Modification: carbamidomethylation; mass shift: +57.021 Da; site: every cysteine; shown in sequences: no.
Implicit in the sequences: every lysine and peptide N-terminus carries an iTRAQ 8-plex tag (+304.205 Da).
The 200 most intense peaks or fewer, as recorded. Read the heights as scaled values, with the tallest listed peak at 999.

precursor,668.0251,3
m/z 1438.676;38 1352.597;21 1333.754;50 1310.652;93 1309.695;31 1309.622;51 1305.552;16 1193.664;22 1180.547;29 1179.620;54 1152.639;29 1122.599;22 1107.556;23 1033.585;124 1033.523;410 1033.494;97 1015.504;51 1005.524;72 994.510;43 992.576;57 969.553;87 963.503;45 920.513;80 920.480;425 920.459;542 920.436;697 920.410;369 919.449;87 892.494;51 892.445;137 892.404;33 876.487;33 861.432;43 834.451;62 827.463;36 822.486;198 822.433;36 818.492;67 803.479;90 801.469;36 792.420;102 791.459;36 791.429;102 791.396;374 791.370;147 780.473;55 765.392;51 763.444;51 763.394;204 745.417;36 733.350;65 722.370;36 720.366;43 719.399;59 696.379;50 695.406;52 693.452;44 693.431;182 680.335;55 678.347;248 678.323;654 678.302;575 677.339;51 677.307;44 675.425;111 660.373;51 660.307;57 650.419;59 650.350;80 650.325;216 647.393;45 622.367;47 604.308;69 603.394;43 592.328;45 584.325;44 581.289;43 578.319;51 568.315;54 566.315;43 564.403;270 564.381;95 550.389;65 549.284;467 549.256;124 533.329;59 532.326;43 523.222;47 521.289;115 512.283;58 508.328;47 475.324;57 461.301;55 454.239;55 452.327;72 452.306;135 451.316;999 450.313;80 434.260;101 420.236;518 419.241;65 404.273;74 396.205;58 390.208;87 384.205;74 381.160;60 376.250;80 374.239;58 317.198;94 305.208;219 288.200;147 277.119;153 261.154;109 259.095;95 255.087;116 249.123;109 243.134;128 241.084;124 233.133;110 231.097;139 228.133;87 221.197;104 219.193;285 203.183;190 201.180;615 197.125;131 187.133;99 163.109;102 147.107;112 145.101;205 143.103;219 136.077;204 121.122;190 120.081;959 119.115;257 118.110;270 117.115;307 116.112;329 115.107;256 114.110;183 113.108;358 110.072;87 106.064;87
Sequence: DEEIELFEEIK [confident]
Chemical formula: C76[13C]14H144N18[15N]2O30
Theoretical neutral mass: 2001.0768 Da
Mass error: -11.6 ppm
Intensity explained: 37%
Precursor neutral mass: 2001.053 Da
Peak annotations:
y1 451.316
b3 678.323
b5 920.459
b1 420.236
b2 549.284
b6 1033.523
b4 791.396
reporter 113.108
reporter 116.112
reporter 117.115
y2 564.403
reporter 118.110
reporter 119.115
reporter 115.107
a3 650.325
y4 822.486
reporter 121.122
reporter 114.110
a2 521.289
y3-18 675.425
y5 969.553
b3-18 660.307
b6-18 1015.504
b8 1309.622
y3 693.452
b9 1438.676
y7-18 1193.664

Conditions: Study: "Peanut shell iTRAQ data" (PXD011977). Origin (species): Arachis hypogaea. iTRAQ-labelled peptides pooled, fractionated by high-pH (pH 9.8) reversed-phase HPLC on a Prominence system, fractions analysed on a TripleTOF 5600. Conditions of this sample: run type: fraction series; material: shell; extract: high-pH reversed-phase peptide fraction; itraq channels: mixed treatment conditions. The proteins had been digested by trypsin. Recorded on TripleTOF 5600.